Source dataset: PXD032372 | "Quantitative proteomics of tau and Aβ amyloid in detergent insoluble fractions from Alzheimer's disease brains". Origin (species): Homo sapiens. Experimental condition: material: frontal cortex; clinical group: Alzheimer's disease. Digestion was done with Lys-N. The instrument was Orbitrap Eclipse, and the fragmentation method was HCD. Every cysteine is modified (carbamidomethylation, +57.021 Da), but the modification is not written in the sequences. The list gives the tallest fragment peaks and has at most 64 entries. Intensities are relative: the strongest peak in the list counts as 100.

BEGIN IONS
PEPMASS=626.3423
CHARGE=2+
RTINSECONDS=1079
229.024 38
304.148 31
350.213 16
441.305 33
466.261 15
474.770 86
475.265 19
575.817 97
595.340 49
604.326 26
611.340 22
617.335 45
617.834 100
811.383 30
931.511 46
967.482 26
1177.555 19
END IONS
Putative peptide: KRRPPSPEPST (confidence 0.90)
PTMs: none | Chemical formula: C53H90N18O17 | Precursor mass error: -2.5 ppm | Source protein: Spectrin beta chain, non-erythrocytic 1 (SPTBN1, Q01082) | Location: 2097-2107 | Species: Homo sapiens | Observed mass: 1250.670 Da | Order taken from the database: K1-R2, P4-E8, P9-T11
Fragment annotation:
| m/z | ion |
|---|---|
| 617.834 | parent-NH3²⁺ |
| 474.770 | b8²⁺ |
| 931.511 | b8-NH3 |
| 617.335 | parent-H2O²⁺ |
| 441.305 | b3 |
| 304.148 | y3 |
| 811.383 | y8 |
| 967.482 | y9 |
| 466.261 | b8-NH3²⁺ |